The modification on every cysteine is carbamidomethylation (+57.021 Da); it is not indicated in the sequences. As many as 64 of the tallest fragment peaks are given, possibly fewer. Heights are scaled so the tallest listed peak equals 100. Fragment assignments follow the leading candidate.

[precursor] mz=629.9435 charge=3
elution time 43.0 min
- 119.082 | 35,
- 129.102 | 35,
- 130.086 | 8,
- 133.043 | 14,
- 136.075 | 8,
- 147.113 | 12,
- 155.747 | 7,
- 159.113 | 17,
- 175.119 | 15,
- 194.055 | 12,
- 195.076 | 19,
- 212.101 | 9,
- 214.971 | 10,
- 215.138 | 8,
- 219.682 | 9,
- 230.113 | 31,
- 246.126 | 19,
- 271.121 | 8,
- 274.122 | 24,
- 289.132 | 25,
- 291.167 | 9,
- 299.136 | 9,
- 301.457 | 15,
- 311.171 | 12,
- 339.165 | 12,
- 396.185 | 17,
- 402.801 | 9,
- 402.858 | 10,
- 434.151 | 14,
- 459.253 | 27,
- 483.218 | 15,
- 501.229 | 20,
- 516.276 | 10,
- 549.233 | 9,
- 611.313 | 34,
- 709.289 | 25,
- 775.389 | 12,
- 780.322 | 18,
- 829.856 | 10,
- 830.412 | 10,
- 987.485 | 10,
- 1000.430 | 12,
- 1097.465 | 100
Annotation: 133.043 immonium C(cam) | 136.075 immonium Y | 175.119 y1 | 212.101 b2-H2O | 230.113 b2 | 396.185 b6²⁺ | 434.151 internal CLC | 549.233 y10²⁺ | 709.289 y6 | 780.322 y7 | 829.856 y14²⁺ | 1000.430 y9 | 1097.465 y10
Best hit: TQCLCKPGYAGTSCER 90%
Modified residues: only the fixed ones
Calculated mass: 1886.8073 Da
Precursor mass error: +0.7 ppm
Share of listed intensity explained: 38%
Neutral mass: 1886.809 Da
Order not shown by the fragments: T1-Q2, C3-K6, G8-Y9, G11-E15

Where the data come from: Derived from Sus scrofa domesticus. Digestion enzyme: trypsin. The mass spectrometer used was Q Exactive HF, with HCD as the fragmentation method.